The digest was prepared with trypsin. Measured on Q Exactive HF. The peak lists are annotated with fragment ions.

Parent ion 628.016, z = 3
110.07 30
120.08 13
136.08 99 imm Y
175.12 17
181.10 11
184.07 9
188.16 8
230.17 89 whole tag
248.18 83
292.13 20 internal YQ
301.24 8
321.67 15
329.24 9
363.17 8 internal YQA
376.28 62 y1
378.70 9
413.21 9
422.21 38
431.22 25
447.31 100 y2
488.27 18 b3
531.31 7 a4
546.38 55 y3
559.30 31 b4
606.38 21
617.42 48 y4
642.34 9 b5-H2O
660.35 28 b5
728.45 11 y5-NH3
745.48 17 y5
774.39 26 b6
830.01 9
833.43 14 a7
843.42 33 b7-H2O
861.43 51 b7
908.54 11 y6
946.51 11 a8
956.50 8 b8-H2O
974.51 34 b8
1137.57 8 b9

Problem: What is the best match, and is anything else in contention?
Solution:
  [+229.1629]-GSNATNSLYQAVAK[+229.1629]: 99%

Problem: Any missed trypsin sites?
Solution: Missed cleavages: none.